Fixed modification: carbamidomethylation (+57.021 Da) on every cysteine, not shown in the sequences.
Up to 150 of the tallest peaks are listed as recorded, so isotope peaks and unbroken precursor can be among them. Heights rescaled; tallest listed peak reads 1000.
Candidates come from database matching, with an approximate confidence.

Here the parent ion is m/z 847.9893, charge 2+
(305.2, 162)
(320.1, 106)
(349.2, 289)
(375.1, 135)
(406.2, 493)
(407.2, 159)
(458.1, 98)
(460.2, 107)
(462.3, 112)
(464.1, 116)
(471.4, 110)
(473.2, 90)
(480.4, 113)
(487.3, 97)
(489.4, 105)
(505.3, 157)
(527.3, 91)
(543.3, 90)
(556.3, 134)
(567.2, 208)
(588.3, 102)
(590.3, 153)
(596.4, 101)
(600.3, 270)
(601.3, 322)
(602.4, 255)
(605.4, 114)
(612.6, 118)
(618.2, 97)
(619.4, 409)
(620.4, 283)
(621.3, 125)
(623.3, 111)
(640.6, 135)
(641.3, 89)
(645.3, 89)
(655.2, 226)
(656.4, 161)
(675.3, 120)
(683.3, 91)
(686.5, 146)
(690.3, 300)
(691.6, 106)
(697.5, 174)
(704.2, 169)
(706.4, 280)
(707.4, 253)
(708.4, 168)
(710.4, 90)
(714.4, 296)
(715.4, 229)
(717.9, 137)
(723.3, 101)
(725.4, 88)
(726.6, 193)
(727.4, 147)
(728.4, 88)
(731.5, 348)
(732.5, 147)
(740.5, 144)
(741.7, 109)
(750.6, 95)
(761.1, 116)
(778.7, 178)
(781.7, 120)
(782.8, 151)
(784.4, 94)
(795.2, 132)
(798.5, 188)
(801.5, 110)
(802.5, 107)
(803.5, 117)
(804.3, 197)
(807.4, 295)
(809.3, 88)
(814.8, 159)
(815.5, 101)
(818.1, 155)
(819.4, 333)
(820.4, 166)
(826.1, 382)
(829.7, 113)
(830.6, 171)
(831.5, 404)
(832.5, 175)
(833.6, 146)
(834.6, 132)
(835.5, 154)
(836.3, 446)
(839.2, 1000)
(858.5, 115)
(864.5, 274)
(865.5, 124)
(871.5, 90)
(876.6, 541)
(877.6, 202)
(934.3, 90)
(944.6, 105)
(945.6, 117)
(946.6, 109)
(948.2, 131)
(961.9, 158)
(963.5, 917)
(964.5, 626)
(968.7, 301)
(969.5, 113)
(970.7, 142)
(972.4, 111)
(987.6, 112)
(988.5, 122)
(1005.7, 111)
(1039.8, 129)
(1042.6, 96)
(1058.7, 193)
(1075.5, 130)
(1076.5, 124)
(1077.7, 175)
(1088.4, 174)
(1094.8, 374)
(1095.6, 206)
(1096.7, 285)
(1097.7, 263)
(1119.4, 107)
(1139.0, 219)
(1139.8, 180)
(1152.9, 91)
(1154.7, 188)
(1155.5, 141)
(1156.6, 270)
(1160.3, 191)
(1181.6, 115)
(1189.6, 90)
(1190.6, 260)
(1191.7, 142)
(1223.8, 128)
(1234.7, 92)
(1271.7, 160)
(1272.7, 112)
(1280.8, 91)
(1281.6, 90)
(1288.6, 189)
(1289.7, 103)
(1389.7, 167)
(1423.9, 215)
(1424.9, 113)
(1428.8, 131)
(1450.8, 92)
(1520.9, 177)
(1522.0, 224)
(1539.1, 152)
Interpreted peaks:
831.5	y7
968.7	y8 +H
1039.8	y9 +A
1152.9	y10 +I
1223.8	y11 +A
1423.9	y13 +VT
1539.1	y14 +D
543.3	b5
656.4	b6 +I
864.5	b8 +AH
1520.9	b14
710.4	b7-NH3
839.2	precursor-H2O²⁺
832.5	y7+i
865.5	b8+i
1424.9	y13+i
Matches:
#1 RDVTAIAHPTFVVLR, secure, 99%
Formula: C77H127N23O20
Monoisotopic mass: 1693.9628 Da
Precursor error: +0.8 ppm
Matched intensity: 13%
Bonds covered: 8 of 14
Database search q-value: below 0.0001

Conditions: Origin (species): Cutibacterium granulosum DSM 20700. Proteolytic enzyme: trypsin. Instrument and fragmentation method: Orbitrap Fusion Lumos, CID. MS2 resolution: low (0.5 m/z tolerance).